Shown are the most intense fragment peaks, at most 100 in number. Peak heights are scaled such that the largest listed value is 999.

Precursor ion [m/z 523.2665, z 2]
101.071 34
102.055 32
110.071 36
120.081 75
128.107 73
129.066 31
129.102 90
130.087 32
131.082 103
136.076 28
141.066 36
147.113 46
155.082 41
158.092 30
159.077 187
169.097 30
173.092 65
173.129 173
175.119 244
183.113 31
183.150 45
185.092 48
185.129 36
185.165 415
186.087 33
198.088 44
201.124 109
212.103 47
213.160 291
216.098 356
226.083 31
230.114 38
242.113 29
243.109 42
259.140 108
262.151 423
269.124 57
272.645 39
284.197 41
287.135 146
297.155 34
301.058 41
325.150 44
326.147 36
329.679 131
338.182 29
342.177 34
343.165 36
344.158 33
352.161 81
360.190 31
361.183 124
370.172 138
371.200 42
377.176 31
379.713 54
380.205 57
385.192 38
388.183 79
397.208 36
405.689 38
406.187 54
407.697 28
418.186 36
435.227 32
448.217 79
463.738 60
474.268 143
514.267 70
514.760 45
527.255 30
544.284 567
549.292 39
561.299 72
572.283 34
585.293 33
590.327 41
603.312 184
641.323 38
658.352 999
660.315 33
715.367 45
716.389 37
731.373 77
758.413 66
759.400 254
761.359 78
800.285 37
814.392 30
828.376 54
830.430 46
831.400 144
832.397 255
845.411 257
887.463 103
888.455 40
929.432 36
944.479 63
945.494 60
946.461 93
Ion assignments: 175.119 = y1 +R, 262.151 = y2 +S, 377.176 = y3 +D, 448.217 = y4 +A, 561.299 = y5 +I, 658.352 = y6 +P, 329.679 = y6(2+), 759.400 = y7 +T, 380.205 = y7(2+), 830.430 = y8 +A, 887.463 = y9 +G, 944.479 = y10 +G, 159.077 = b2 +TG, 216.098 = b3 +G, 287.135 = b4 +A, 388.183 = b5 +T, 158.092 = y1-17, 641.323 = y6-17, 371.200 = y7-18(2+), 435.227 = y9-18(2+), 463.738 = y10-18(2+), 141.066 = b2-18, 198.088 = b3-18, 269.124 = b4-18, 370.172 = b5-18, 131.082 = a2, 259.140 = a4, 360.190 = a5, 514.267 = prec-18(2+), 101.071 = int(GA-28), 129.066 = int(GA), 155.082 = int(AT-18), 173.092 = int(AT), 185.129 = int(IA), 186.087 = int(GGA), 212.103 = int(GAT-18), 230.114 = int(GAT), 397.208 = int(PIAD)
Peptide call: TGGATPIADSR (99%)
PTMs: none | Calculated monoisotopic mass: 1044.5200 Da | Mass error: -1.5 ppm | Intensity explained: 47% | Neutral mass: 1044.518 Da | Residues the ladder does not order: none

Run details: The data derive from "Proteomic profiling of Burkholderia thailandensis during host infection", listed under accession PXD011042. The study's record names Homo sapiens and Burkholderia thailandensis. The sample: extract: total lysate (input); fraction: gel band 10. Enzymatic digestion was performed using trypsin. Mass spectrometer used: Q Exactive.